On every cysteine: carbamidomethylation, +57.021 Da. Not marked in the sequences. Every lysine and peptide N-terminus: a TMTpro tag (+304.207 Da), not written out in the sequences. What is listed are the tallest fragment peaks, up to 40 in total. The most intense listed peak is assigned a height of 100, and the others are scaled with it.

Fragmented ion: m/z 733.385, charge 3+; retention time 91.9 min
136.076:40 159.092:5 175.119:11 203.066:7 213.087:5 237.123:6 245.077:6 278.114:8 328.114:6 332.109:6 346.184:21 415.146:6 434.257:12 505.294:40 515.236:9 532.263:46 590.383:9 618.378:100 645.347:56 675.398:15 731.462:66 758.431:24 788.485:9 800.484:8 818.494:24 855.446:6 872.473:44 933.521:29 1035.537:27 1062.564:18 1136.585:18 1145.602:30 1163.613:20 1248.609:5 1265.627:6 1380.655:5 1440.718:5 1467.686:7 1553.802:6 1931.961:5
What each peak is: Y immonium = 136.076, W immonium = 159.092, y1+ = 175.119, int(SD) = 203.066, int(DE) = 245.077, int(YN) = 278.114, int(SDE) = 332.109, y3+ = 346.184, b1+ = 434.257, b2+ = 505.294, y4-NH3+ = 515.236, y4+ = 532.263, a3+ = 590.383, b3+ = 618.378, y5+ = 645.347, b4+ = 731.462, y6+ = 758.431, b5-H2O+ = 800.484, b5+ = 818.494, y7-NH3+ = 855.446, y7+ = 872.473, b6+ = 933.521, y8+ = 1035.537, b7+ = 1062.564, y9+ = 1136.585, b8-H2O+ = 1145.602, b8+ = 1163.613, y10-NH3+ = 1248.609, y10+ = 1265.627, y11+ = 1380.655, b10+ = 1440.718, y12+ = 1467.686, b11+ = 1553.802
Proposed peptides:
* EALLSDETYNIIWGNR (very strong, 99%)
Calculated mass: 2197.1340 Da
Intensity explained: 93%
Protein's organism: Rattus norvegicus
Measured neutral mass: 2197.133 Da
Order not fixed by the main ion series: G14-N15

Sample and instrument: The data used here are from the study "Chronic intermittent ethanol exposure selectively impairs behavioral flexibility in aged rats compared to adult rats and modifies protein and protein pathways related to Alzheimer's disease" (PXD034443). Sample organism: Rattus norvegicus. Recorded for this sample: material: hippocampus; time: aged (70 weeks old at start); tmt mix: ethanol gavage and water gavage rats; fraction: 3. The digestion used trypsin. The peptides were measured on Q Exactive HF.